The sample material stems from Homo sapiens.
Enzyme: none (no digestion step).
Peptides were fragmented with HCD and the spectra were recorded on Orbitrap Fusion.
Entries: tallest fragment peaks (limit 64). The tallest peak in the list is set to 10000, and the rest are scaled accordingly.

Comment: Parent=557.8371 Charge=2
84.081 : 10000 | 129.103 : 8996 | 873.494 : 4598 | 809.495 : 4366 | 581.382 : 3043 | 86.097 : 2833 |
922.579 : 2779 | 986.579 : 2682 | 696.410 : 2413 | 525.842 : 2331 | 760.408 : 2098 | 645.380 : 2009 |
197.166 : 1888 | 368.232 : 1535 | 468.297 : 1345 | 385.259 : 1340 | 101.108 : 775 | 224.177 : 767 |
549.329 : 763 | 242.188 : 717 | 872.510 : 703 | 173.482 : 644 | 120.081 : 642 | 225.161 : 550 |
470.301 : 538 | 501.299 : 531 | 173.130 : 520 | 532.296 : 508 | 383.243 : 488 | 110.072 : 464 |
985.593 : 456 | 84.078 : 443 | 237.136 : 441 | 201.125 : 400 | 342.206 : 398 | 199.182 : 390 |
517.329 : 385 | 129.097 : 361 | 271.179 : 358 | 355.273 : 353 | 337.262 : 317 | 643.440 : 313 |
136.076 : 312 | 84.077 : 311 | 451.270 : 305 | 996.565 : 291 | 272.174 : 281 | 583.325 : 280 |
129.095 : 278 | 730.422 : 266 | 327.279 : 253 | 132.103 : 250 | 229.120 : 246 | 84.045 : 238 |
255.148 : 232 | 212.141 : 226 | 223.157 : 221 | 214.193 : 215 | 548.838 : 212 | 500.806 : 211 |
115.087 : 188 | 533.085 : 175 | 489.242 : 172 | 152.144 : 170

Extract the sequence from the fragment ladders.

The 2+ precursor ion, m/z 557.8371, has neutral mass 1113.660 Da.

y series, C-terminal end first, starting from the mass of water plus a proton (19.018):
y1 132.103: +113.085 = L/I
y3 385.259: +253.156 = tentatively P + R, order unknown
y4 532.296: +147.037 = M(+15.99)
y5 645.380: +113.084 = L/I
y6 760.408: +115.028 = D
y7 873.494: +113.086 = L/I
y8 986.579: +113.085 = L/I
Gap between the last y ion and the whole peptide (MH+): 128.09 = K

The b series goes from the N-terminus, and its starting value is a proton (1.007):
b2 242.188: +241.181 = tentatively K + L/I, order unknown
b3 355.273: +113.085 = L/I
b4 470.301: +115.028 = D
b6 730.422: +260.121 = tentatively L/I + M(+15.99), or P + Y, order unknown
From the last b ion to the whole peptide (MH+, less water): 366.23 = an unresolved gap

These steps get as far as KLLDLM[+15.9949]<253.156>L, leaving the gaps open. L stands for leucine or isoleucine, which have the same mass.

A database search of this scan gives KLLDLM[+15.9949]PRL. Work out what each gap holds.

253.156: PR, 253.154 by calculation
Calculated mass 1113.658 Da; observed 1113.660 Da.

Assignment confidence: 99%
Peaks accounted for: 84.081 (imm. K-NH3), 873.494 (y7), 809.495 (y7-CH4SO), 581.382 (y5-CH4SO), 86.097 (imm. L/I), 922.579 (y8-CH4SO), 986.579 (y8), 696.410 (y6-CH4SO), 525.842 (precursor-CH4SO²⁺), 760.408 (y6), 645.380 (y5), 368.232 (y3-NH3), 468.297 (y4-CH4SO), 385.259 (y3), 101.108 (a1), 224.177 (b2-H2O), 549.329 (precursor-NH3²⁺), 242.188 (b2), 225.161 (b2-NH3), 470.301 (b4), 532.296 (y4), 342.206 (internal LLD), 271.179 (y2-NH3), 355.273 (b3), 337.262 (b3-H2O), 730.422 (b6), 327.279 (a3), 132.103 (y1), 214.193 (a2), 548.838 (precursor-H2O²⁺), 489.242 (internal LDLM[+15.9949])